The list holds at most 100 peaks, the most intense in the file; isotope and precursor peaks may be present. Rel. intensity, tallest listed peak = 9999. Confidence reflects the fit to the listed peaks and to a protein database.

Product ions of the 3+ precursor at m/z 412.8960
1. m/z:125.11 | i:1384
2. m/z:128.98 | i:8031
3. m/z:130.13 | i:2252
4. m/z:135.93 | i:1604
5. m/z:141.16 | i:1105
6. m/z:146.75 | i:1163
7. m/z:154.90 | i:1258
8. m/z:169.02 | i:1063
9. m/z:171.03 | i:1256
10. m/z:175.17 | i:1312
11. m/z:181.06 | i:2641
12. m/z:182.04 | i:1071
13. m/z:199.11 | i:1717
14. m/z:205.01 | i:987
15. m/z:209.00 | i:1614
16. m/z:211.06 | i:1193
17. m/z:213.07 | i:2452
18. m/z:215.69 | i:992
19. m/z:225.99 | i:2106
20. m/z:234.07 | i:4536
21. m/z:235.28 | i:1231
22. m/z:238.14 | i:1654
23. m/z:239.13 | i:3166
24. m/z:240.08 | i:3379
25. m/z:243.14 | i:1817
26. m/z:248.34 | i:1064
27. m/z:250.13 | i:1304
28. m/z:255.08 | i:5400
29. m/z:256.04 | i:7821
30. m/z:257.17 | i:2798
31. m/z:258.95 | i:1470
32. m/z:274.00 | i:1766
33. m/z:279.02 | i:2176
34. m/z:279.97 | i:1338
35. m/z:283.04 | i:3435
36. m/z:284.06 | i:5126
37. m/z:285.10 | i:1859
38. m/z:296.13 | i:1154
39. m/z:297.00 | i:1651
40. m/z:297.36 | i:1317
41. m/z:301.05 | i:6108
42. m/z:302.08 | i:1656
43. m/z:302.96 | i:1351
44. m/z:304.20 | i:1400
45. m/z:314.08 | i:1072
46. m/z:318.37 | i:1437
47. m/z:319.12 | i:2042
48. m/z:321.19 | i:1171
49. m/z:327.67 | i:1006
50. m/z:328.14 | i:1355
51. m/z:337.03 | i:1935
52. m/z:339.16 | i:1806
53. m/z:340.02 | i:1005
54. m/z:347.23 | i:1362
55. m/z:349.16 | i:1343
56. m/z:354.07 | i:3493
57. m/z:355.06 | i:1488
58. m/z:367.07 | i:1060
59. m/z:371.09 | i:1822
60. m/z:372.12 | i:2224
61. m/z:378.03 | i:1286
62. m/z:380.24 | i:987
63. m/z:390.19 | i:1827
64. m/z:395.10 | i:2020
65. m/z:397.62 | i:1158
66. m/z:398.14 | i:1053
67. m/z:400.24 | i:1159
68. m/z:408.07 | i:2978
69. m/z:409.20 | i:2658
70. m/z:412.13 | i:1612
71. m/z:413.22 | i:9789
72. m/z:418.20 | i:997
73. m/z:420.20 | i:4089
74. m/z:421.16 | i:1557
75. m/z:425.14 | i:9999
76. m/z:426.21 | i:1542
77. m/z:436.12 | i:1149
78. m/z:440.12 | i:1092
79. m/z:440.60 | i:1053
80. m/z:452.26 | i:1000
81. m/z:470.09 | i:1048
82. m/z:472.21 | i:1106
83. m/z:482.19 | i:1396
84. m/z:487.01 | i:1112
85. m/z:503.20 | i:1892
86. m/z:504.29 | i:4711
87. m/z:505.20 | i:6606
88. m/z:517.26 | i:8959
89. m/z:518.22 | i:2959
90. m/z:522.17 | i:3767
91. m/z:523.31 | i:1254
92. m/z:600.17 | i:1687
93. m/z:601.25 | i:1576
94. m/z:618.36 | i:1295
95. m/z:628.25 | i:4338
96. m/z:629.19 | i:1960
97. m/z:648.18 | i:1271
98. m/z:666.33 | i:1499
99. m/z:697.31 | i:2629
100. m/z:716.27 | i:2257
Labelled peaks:
ion	m/z
y2	234.07
y3	420.20
y4	517.26
y5	618.36
b3	354.07
b4	425.14
b5	522.17
b2-H2O	239.13
b2 2+ or y1-H2O	128.98
y3 M+1	421.16
b4 M+1	426.21
y4 M+1	518.22
b5 M+1	523.31
Sequence: KQPAPPTPWSK
Estimated probability: 99%
Chemical formula: C58H89N15O15 | Explained intensity: 24% | Protein match: Carboxysome assembly protein CcmM (Tery_3849, Q10XY3) | Residues: 5-15 | Organism: Trichodesmium erythraeum | Measured neutral mass: 1235.666 Da

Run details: Sample organism: Trichodesmium erythraeum IMS101. Sample conditions: strain: IMS101. Proteolysis was carried out with trypsin. Note that the instrument was Orbitrap Fusion. Low-resolution MS/MS; allow 0.5 m/z on fragment masses.